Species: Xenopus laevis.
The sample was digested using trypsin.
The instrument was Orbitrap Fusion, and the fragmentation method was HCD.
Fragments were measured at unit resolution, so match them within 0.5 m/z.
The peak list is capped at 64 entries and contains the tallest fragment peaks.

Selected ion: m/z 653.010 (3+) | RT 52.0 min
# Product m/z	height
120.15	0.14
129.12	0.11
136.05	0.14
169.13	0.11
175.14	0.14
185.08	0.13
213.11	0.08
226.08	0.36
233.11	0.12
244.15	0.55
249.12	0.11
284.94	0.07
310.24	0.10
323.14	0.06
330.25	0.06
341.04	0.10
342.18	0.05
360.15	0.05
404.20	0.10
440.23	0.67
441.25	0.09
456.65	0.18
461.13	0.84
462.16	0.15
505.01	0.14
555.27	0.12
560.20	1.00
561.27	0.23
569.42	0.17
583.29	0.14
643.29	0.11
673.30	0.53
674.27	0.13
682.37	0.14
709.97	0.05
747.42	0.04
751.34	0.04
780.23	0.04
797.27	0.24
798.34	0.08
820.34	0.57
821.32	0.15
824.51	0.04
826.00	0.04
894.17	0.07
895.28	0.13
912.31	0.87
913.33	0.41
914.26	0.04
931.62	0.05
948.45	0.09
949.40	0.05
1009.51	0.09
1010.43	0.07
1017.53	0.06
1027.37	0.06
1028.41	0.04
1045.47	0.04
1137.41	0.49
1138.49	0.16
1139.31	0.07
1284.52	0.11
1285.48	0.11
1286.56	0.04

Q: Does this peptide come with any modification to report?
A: No, none to report.

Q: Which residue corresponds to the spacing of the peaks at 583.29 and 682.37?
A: Gap 99.08: valine (V), residue mass 99.07.

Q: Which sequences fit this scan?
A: RPSEIVDDPQFIVGGATR, probability 99%

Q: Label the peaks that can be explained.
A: 120.15 (immonium F), 175.14 (y1), 226.08 (a2), 323.14 (b3-H2O), 341.04 (b3), 404.20 (y4), 456.65 (b8^2+), 461.13 (y5), 462.16 (y5 isotope), 505.01 (b9^2+), 560.20 (y6), 561.27 (y6 isotope), 569.42 (b10^2+), 583.29 (b5), 643.29 (b11^2+), 673.30 (y7), 674.27 (y7 isotope), 682.37 (b6), 780.23 (b7-NH3), 797.27 (b7), 798.34 (b7 isotope), 820.34 (y8), 821.32 (y8 isotope), 895.28 (b8-NH3), 912.31 (b8), 913.33 (b8 isotope), 948.45 (y9), 949.40 (y9 isotope), 1009.51 (b9), 1010.43 (b9 isotope), 1027.37 (y10-H2O), 1045.47 (y10), 1137.41 (b10), 1138.49 (b10 isotope), 1284.52 (b11), 1285.48 (b11 isotope)

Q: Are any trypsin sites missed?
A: No site was missed.

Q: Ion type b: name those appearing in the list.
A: b3, b5, b6, b7, b8, b9, b10 and b11.